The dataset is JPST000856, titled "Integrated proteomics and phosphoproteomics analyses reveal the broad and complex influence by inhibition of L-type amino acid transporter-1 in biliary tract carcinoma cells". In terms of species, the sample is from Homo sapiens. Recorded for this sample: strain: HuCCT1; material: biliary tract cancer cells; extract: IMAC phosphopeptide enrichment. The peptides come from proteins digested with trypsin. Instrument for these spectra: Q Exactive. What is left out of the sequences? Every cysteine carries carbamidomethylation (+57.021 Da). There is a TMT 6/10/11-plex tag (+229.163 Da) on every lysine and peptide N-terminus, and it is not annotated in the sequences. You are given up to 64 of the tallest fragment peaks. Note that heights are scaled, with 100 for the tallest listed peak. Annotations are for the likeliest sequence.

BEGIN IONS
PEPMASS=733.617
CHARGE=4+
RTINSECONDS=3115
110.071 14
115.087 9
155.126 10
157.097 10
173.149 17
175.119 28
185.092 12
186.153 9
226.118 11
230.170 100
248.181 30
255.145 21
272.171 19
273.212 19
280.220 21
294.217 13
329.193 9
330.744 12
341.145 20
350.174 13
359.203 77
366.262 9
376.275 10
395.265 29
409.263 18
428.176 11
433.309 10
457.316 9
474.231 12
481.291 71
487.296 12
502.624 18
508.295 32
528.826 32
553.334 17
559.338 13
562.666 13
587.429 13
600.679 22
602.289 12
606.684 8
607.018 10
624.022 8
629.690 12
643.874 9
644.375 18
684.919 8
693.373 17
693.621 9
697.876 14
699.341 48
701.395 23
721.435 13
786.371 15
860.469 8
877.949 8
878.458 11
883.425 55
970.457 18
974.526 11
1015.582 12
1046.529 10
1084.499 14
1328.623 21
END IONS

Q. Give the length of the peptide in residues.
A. 19 residues in total.

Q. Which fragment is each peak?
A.
175.12: y1 +R
272.17: y2 +P
359.20: y3 +S
474.23: y4 +D
602.29: y5 +Q
699.34: y6 +P
350.17: y6 2+
786.37: y7 +S
883.43: y8 +P
970.46: y9 +S
1084.50: y10 +N
1328.62: y12 +PF
587.43: b1 +K
294.22: b1 2+
409.26: b3 2+ +TE
255.15: y2-NH3
877.95: y14-H3PO4 2+
1015.58: b5-CH4SO
341.15: PQD internal
428.18: SPQD internal
230.17: tag ion
878.46: y14-H3PO4 2+ M+1

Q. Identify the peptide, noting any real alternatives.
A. KTEM[Oxidation]DKS[Phospho]PFNSPSPQDSPR
Confidence: 99%
Runners-up: -

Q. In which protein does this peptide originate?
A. Nuclear factor 1 C-type (NFIC, P08651), residues 327 to 345.

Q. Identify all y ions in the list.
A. y1, y2, y3, y4, y5, y6, y7, y8, y9, y10 and y12.

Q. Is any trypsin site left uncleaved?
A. Missed cleavages: 2; C-terminal to K1 and K6.

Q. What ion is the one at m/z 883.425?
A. The peak at m/z 883.425 comes from y8, that is, the last 8 residues (PSPQDSPR), charge 1+.